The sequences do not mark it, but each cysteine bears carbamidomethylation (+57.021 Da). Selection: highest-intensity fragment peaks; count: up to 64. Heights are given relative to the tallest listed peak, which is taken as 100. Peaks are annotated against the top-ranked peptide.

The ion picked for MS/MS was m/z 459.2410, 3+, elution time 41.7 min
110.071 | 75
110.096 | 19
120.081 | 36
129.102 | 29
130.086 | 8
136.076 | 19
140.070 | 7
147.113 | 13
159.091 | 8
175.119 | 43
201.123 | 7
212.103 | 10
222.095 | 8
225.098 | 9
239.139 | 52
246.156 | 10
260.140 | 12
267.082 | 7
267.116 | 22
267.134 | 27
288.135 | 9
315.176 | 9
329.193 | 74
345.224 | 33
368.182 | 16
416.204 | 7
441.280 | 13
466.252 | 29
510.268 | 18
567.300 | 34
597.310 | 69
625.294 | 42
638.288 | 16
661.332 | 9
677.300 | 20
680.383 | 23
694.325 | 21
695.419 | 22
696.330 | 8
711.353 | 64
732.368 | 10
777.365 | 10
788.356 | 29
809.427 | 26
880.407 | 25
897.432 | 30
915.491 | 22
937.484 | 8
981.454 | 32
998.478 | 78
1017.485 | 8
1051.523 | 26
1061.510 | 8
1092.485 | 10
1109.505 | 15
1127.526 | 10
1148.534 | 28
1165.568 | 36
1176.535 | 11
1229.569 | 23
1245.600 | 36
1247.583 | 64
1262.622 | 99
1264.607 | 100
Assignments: 110.071 (H immonium), 175.119 (y1), 329.193 (y3), 466.252 (y4), 567.300 (y5), 680.383 (y6), 696.330 (b6), 937.484 (y8), 1051.523 (y9), 1148.534 (y10-NH3), 1165.568 (y10), 1245.600 (y11-NH3), 1262.622 (y11)
Peptide: LPNNQELTHPGR
Chance of being right: 99%
PTMs: none | Elemental formula: C58H94N20O19 | Theoretical neutral mass: 1374.7004 Da | Mass error: +0.6 ppm | Stretches of unproven order: Q5-E6, P10-G11

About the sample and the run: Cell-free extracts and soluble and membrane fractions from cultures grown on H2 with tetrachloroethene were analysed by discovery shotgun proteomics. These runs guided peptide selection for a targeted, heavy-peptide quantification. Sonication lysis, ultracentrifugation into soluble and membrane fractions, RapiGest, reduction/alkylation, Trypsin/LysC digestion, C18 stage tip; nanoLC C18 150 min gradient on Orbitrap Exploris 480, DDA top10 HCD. Proteins were proteolysed with trypsin. Spectra from Orbitrap Exploris 480.